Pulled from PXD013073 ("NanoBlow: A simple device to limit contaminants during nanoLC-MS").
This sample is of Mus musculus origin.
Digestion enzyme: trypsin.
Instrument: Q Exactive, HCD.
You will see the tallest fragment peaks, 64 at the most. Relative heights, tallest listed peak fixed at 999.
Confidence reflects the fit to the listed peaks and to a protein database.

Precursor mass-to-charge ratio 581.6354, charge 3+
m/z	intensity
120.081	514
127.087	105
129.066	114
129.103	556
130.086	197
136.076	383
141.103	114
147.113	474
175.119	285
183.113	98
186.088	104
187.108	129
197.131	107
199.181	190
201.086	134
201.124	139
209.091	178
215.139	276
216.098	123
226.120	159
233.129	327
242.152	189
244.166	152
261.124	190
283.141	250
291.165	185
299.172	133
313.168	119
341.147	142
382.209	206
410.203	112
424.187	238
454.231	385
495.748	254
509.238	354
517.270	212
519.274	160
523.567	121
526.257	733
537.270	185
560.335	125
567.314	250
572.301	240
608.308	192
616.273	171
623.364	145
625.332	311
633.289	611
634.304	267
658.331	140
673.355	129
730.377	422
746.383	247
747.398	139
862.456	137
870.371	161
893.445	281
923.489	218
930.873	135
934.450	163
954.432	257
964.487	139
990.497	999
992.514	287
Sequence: DKPANVQPYYLYGSK
Estimated confidence: 99%
Mods: none
Theoretical neutral mass: 1741.8675 Da
Backbone bonds with an ion: 9 of 14
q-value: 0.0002
Measured neutral mass: 1741.884 Da
Peak labels: 129.103 is y1-H2O, 130.086 is y1-NH3, 136.076 is imm. Y, 147.113 is y1, 226.120 is b2-H2O, 283.141 is PAN internal, 291.165 is y3, 313.168 is b6^2, 382.209 is PANV internal, 424.187 is PYY internal, 454.231 is y4, 495.748 is y8^2, 509.238 is b5-NH3, 526.257 is b5, 537.270 is PYYL internal, 567.314 is y5, 608.308 is b6-NH3, 625.332 is b6, 730.377 is y6, 893.445 is y7, 990.497 is y8